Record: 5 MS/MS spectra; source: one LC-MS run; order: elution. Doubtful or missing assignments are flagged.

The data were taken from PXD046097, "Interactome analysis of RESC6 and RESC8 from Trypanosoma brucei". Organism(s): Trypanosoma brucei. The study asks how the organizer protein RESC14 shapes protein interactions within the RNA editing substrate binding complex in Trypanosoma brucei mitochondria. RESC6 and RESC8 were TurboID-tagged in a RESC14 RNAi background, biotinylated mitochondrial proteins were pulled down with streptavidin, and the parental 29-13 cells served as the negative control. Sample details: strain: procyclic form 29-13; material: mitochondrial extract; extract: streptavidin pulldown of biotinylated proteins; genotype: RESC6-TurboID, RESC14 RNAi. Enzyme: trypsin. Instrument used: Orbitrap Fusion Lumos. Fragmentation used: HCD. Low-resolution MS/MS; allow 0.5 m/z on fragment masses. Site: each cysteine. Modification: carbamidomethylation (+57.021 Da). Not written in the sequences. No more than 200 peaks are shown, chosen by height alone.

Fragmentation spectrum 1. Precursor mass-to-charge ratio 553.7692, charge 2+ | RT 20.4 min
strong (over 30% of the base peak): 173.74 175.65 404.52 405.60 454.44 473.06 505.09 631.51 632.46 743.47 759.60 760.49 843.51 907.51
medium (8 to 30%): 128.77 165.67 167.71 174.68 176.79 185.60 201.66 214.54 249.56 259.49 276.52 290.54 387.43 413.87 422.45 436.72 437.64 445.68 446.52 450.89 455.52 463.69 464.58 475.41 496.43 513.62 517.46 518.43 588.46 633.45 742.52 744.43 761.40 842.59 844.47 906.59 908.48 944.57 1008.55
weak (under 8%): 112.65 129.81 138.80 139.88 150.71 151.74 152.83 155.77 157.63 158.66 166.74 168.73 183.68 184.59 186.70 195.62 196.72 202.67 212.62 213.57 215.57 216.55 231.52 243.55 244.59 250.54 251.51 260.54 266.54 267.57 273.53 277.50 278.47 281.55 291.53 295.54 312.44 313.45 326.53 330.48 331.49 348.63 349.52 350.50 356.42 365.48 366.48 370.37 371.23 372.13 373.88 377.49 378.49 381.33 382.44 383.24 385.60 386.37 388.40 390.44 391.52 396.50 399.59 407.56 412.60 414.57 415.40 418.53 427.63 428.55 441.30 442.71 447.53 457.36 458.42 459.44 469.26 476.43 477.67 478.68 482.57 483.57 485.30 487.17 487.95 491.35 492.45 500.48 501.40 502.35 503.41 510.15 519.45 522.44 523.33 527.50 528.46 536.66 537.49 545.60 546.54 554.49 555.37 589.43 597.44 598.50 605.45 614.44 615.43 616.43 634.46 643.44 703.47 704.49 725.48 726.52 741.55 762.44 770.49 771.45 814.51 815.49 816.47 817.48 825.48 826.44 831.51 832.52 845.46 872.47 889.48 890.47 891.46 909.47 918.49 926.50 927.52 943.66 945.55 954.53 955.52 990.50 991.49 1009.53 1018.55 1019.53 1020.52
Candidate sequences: {"VTM(ox)QNLNDR": "75%"}
Identified fragments: 259.49 is y4^2 | 290.54 is y2 | 387.43 is y3-17 | 404.52 is y3 | 517.46 is y4 | 631.51 is y5 | 703.47 is b6 | 704.49 is b6 13C | 742.52 is y6-17 | 759.60 is y6 | 906.59 is y7

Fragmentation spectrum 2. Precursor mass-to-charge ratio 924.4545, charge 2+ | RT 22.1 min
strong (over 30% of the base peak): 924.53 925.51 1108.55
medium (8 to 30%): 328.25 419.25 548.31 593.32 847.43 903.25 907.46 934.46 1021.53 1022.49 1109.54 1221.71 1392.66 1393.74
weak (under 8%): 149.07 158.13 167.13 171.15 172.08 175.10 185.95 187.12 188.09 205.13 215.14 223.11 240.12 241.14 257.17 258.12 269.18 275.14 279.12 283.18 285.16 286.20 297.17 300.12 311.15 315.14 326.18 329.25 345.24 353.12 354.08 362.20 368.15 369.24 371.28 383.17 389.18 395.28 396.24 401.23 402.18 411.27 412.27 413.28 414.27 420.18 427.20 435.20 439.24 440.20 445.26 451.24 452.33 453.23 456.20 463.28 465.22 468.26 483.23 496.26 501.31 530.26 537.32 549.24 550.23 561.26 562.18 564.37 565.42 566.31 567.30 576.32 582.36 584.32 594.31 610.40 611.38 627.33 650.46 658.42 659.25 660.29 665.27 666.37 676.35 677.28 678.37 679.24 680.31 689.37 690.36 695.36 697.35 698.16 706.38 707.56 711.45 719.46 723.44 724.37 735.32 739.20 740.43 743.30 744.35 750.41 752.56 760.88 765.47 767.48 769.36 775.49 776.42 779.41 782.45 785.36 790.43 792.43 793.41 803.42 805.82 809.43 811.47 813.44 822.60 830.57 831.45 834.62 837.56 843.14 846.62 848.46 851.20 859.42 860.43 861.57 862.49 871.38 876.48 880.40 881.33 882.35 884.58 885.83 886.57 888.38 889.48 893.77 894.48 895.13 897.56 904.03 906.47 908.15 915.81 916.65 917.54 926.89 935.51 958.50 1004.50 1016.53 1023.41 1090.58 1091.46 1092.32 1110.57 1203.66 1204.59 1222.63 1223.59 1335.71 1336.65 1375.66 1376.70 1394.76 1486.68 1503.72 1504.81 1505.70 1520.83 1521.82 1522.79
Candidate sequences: unassigned

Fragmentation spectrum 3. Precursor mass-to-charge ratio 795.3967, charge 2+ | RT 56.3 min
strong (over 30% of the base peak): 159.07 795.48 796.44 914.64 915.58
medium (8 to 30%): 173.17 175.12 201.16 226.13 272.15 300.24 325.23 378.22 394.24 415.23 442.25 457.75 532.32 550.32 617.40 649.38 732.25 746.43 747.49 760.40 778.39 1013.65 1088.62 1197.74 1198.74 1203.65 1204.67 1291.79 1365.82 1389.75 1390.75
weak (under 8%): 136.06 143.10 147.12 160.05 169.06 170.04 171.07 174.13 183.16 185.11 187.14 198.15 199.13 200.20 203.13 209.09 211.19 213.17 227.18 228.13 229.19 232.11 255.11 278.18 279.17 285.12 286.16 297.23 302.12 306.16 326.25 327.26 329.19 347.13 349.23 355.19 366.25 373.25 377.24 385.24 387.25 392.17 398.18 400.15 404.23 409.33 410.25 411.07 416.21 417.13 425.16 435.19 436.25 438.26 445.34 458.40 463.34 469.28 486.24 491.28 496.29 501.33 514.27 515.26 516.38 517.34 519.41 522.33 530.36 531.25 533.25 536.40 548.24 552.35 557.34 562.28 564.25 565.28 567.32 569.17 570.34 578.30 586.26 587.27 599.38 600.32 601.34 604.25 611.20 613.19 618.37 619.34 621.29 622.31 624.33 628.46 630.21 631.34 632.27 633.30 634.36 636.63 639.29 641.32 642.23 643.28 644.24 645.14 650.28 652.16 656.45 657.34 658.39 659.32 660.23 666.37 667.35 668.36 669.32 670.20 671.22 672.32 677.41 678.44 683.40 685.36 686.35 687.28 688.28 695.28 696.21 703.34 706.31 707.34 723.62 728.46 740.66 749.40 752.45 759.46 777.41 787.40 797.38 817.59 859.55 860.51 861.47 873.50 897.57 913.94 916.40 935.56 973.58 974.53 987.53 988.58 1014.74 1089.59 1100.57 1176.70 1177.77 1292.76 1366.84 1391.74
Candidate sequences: {"TVWDDNIETEVLR": "99%"}
Calculated monoisotopic mass: 1588.7733 Da
Source protein: Uncharacterized protein (Tb10.6k15.2510, Q38AG1)
Location: 225-237
Identified fragments: 159.07 is immonium W | 173.17 is a2 | 175.12 is y1 | 183.16 is b2-18 | 201.16 is b2 | 516.38 is y4 | 617.40 is y5 or b5 | 728.46 is y6-18 | 746.43 is y6 | 747.49 is y6 13C | 859.55 is y7 | 860.51 is y7 13C | 1088.62 is y9 | 1089.59 is y9 13C | 1203.65 is y10 | 1204.67 is y10 13C | 1389.75 is y11 | 1390.75 is y11 13C

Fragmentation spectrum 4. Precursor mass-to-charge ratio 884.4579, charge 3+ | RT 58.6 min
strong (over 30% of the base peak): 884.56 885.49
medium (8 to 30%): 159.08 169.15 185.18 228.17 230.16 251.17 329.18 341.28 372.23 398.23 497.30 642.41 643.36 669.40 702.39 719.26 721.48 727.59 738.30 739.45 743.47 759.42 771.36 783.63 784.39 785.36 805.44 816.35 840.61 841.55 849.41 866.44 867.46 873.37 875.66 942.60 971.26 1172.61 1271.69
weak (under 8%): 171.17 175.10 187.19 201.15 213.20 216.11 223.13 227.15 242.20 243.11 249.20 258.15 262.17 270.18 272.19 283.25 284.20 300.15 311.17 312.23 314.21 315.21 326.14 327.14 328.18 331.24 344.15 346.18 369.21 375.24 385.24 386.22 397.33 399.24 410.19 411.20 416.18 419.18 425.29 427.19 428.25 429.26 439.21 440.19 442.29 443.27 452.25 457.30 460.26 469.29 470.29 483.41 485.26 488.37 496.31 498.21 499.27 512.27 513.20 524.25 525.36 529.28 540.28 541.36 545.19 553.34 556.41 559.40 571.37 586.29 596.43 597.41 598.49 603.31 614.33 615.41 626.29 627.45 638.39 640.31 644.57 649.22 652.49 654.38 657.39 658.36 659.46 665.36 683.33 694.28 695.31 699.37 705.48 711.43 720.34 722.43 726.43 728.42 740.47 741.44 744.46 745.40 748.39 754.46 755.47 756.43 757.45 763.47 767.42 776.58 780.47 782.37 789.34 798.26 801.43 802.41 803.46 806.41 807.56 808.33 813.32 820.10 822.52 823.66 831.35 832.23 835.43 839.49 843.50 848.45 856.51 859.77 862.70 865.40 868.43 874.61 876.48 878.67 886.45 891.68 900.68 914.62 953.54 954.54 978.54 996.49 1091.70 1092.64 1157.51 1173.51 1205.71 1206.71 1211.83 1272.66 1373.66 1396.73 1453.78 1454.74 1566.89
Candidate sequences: {"VIQEQINFIIGNTDLHNVENNAR": "90%"}
Calculated monoisotopic mass: 2650.3463 Da
Source protein: NOT1 (Tb10.70.6450, Q38C90)
Location: 888-910
Identified fragments: 175.10 is y1 | 185.18 is a2 | 213.20 is b2 | 341.28 is b3 | 586.29 is y5-17 | 603.31 is y5 | 702.39 is y6 | 711.43 is b6 | 727.59 is y13^2 | 816.35 is y7 | 840.61 is y15^2 | 878.67 is prec-18^3 | 953.54 is y8 | 971.26 is y17^2 | 1091.70 is y19^2 | 1396.73 is y12 | 1453.78 is y13 | 1454.74 is y13 13C | 1566.89 is y14

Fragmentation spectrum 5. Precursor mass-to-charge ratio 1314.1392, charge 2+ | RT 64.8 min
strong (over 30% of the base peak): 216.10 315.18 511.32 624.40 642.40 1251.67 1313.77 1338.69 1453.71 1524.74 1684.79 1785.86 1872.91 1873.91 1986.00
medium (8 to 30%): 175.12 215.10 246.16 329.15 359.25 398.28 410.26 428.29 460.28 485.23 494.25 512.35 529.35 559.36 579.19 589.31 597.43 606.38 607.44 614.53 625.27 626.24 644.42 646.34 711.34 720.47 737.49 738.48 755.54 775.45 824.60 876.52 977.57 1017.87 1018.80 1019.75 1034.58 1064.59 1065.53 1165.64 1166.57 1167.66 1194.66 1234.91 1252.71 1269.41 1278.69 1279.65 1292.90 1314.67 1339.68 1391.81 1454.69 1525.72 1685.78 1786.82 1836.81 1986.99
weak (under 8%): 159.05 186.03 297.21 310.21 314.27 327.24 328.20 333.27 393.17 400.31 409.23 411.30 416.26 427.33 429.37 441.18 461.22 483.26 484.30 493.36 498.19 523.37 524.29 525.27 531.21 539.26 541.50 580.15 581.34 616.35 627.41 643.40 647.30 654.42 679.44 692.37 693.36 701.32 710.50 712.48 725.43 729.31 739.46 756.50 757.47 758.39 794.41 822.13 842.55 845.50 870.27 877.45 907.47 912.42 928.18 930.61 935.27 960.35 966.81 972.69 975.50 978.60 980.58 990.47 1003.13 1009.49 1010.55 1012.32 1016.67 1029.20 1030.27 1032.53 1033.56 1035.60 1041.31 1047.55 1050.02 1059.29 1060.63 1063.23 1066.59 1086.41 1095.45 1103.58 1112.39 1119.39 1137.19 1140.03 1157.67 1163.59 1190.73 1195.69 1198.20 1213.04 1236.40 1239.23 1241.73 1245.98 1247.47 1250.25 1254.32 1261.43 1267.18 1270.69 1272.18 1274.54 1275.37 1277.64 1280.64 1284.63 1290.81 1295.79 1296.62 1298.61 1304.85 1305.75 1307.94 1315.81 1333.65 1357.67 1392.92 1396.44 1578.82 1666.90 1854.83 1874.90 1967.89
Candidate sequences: unknown